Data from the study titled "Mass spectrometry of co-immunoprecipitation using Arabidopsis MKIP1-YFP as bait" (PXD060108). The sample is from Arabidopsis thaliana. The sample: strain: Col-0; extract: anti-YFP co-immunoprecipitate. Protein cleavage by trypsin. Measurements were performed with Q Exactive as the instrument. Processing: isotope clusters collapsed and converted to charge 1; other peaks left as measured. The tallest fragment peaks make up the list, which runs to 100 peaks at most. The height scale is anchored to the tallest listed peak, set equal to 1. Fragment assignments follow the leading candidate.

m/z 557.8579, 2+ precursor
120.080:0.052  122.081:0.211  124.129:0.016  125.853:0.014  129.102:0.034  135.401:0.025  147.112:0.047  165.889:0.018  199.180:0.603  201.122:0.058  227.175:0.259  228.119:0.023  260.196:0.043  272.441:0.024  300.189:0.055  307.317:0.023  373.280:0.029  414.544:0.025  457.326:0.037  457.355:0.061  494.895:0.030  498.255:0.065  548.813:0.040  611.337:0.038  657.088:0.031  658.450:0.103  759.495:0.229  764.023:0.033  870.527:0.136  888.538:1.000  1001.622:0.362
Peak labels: {"y1-H2O": 129.102, "y1": 147.112, "a2": 199.180, "internal TV": 201.122, "b2": 227.175, "y2": 260.196, "internal SVL": 300.189, "y3": 373.280, "y6": 658.450, "y7": 759.495, "y8-H2O": 870.527, "y8": 888.538, "y9": 1001.622}
Assignment: LLETVSVLLK (prob. 99%)
Mods: none | Calculated monoisotopic mass: 1113.7009 Da | Error: +0.3 ppm | Explained intensity: 79% | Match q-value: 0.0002 | Observed mass: 1113.701 Da | Stretches of unproven order: V5-V7